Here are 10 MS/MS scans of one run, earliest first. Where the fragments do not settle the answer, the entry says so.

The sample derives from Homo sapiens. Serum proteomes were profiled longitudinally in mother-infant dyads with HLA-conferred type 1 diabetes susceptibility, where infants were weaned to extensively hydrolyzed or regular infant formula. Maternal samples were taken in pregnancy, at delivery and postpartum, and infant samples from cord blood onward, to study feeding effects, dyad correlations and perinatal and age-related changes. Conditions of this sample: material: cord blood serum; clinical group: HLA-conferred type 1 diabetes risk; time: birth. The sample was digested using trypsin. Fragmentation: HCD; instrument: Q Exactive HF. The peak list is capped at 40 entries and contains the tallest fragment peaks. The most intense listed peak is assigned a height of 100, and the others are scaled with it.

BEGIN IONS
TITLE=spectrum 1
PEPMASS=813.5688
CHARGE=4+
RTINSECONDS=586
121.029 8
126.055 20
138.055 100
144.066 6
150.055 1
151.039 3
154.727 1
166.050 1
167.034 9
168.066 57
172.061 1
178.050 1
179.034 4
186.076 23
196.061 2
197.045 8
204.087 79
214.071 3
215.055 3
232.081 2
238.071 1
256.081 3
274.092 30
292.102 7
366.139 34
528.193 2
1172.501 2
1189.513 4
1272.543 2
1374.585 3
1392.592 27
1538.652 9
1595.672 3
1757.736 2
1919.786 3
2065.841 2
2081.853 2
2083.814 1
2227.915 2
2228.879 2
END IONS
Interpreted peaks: nothing assigned
Top candidate: unassigned

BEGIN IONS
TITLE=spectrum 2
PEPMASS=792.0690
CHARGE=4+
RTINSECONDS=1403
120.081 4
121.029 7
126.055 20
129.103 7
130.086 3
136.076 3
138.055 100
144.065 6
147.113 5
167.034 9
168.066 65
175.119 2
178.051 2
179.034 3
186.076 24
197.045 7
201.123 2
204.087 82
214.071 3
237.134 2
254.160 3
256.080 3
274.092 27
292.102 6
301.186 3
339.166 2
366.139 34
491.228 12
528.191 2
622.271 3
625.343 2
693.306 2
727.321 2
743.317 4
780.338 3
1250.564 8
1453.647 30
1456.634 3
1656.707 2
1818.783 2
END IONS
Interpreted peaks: 147.113 (y1 +K), 491.228 (y4 +PSC(+57.02)), 622.271 (y5 +M), 693.306 (y6 +A), 780.338 (y7 +S), 129.103 (y1-H2O), 130.086 (y1-NH3), 743.317 (b7-NH3), 138.055 (HexNAc fragment oxonium), 144.065 (HexNAc fragment oxonium), 168.066 (HexNAc-2H2O oxonium), 186.076 (HexNAc-H2O oxonium), 204.087 (HexNAc oxonium), 274.092 (NeuAc-H2O oxonium), 292.102 (NeuAc oxonium), 366.139 (HexHexNAc oxonium), 528.191 (Hex2HexNAc oxonium), 727.321 (Y1++), 1250.564 (Y0), 1453.647 (Y1), 1818.783 (Y3)
Top candidate: LGN(+1913.68)WSAMPSC(+57.02)K at M+1 (good, 90%)

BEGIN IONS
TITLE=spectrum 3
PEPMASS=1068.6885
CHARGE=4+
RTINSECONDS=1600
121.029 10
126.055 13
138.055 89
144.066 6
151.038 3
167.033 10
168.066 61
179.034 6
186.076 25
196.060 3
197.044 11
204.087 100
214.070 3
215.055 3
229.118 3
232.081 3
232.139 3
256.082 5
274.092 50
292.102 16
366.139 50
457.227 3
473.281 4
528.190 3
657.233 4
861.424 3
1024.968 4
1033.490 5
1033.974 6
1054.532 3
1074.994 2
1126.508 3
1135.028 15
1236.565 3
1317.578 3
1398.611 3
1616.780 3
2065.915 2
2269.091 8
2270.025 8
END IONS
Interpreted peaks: nothing assigned
Top candidate: not identified

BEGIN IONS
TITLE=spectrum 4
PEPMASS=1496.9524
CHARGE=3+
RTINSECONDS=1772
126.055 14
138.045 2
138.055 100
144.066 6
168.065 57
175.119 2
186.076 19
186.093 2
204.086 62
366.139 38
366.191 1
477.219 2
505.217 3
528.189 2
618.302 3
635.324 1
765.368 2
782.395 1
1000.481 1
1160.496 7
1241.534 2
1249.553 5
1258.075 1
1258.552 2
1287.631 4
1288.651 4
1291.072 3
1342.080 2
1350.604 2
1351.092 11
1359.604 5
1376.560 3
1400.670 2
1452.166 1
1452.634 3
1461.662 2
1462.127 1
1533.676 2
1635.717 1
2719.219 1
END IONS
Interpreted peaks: 175.119 (y1 +R), 1000.481 (y8), 1160.496 (y9 +C(+57.02)), 1376.560 (y11 +TD), 635.324 (b5), 782.395 (b6 +F), 505.217 (b4-NH3), 618.302 (b5-NH3), 765.368 (b6-NH3), 138.055 (HexNAc fragment oxonium), 144.066 (HexNAc fragment oxonium), 168.065 (HexNAc-2H2O oxonium), 186.076 (HexNAc-H2O oxonium), 204.086 (HexNAc oxonium), 366.139 (HexHexNAc oxonium), 528.189 (Hex2HexNAc oxonium), 1258.075 (Y0++), 1359.604 (Y1++)
Top candidate: QQQHLFGSNVTDC(+57.02)SGNFC(+57.02)LFR plus an N-glycan near 1972 Da; its composition is open, taking the precursor as the M+2 isotope peak (good, 90%)

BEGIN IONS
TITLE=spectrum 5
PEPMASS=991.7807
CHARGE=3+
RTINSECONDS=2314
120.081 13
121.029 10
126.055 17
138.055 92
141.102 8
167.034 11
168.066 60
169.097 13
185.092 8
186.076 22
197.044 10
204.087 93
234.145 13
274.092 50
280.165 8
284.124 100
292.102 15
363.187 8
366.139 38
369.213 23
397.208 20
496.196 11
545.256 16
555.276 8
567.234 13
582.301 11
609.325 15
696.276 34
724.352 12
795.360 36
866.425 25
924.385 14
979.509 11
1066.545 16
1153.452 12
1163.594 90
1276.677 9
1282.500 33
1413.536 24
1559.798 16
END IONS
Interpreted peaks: nothing assigned
Top candidate: no confident match

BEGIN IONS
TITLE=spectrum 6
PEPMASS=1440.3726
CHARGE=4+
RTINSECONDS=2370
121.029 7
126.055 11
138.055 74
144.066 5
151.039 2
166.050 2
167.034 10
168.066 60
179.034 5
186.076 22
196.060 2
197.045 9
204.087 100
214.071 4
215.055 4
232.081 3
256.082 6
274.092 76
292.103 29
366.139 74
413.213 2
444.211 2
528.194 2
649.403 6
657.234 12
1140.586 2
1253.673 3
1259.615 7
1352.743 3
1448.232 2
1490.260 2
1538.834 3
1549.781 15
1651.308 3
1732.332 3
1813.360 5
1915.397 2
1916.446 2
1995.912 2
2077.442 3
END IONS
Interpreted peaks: nothing assigned
Top candidate: no reliable match

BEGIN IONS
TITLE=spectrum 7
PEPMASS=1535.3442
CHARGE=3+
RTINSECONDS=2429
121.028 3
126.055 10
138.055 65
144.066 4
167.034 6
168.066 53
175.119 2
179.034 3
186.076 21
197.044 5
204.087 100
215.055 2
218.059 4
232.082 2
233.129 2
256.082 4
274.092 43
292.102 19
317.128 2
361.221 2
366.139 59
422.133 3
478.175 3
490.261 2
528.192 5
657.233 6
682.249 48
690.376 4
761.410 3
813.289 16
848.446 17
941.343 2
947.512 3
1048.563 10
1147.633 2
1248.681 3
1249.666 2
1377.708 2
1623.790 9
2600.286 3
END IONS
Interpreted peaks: nothing assigned
Top candidate: no peptide assigned

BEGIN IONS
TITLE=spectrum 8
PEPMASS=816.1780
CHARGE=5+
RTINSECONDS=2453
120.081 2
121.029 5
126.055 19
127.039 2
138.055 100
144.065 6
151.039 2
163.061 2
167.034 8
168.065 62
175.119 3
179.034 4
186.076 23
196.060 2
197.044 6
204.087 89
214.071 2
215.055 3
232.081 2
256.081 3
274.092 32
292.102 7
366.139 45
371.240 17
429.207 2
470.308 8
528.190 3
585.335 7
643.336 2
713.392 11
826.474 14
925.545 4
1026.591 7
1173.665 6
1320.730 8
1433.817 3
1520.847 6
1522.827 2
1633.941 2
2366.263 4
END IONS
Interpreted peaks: nothing assigned
Top candidate: unidentified

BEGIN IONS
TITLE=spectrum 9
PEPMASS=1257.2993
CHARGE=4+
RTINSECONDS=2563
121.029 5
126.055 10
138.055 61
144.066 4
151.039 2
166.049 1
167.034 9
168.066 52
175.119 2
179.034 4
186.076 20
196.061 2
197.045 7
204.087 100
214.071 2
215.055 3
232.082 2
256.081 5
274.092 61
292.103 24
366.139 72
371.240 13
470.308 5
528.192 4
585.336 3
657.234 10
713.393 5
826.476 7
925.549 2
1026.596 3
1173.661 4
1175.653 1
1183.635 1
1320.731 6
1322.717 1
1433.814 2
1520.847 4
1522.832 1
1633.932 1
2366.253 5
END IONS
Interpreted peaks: nothing assigned
Top candidate: unknown

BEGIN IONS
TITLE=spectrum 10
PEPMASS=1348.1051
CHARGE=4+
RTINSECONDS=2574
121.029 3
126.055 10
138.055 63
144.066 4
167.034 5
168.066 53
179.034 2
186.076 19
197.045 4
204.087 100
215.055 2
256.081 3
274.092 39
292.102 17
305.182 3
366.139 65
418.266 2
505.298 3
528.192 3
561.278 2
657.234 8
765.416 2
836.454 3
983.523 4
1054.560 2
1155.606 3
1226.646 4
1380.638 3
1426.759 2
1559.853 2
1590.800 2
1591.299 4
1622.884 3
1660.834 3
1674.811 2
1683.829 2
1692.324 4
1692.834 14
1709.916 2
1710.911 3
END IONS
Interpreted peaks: nothing assigned
Top candidate: no confident match